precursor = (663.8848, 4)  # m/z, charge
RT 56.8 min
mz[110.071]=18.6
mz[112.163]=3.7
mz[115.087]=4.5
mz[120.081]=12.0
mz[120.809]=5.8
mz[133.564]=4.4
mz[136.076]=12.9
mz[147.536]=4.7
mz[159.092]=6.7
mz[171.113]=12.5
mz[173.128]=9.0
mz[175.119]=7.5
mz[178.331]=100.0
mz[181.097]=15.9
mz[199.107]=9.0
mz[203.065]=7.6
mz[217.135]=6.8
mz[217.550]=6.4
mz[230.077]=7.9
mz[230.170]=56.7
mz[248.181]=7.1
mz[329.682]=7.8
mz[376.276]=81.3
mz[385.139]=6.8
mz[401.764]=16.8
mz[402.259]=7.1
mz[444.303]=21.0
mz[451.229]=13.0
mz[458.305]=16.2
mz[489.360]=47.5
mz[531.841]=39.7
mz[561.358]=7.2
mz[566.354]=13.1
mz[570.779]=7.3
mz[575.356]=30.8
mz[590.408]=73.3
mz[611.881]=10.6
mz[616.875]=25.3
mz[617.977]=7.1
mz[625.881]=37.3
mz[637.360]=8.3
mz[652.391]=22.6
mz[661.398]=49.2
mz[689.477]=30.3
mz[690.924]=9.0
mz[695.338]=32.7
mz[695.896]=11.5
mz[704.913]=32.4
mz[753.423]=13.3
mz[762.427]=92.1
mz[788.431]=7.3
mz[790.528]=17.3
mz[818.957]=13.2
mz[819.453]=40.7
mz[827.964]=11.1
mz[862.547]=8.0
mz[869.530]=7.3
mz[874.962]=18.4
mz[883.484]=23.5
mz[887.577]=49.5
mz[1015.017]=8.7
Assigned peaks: 376.276 = y1, 489.360 = y2, 590.408 = y3, 689.477 = y4, 790.528 = y5, 887.577 = y6, 401.764 = b3++, 458.305 = b4++, 531.841 = b5++, 575.356 = b6++, 625.881 = b7++, 661.398 = b8++, 704.913 = b9++, 762.427 = b10++, 819.453 = b11++, 883.484 = b12++, 566.354 = b6-H2O++, 616.875 = b7-H2O++, 652.391 = b8-H2O++, 753.423 = b10-H2O++, 874.962 = b12-NH3++, 171.113 = internal-PT-CO, 181.097 = internal-PT-H2O, 199.107 = internal-PT, 203.065 = internal-SD, 230.077 = internal-DN, 120.081 = Imm-F, 230.170 = intact tag
Leading candidate: [+229.1629]-K[+229.1629]SQIFSTASDNQPTVTIK[+229.1629], almost certain, 99%
Modified residues: a TMT 6/10/11-plex tag on the N-terminus, a TMT 6/10/11-plex tag on K1 and a TMT 6/10/11-plex tag on K18
Explained intensity: 69%
Bonds covered: 15 of 17
Source protein: Endoplasmic reticulum chaperone BiP (HSPA5, P11021)
Species: Homo sapiens
Stretches of unproven order: K1-Q3

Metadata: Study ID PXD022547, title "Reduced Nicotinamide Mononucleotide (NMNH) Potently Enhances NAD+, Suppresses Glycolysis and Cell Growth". Source organism: Homo sapiens. Conditions of this sample: material: cultured cells. Proteins were proteolysed with trypsin. The instrument was Orbitrap Fusion Lumos, and the fragmentation method was HCD.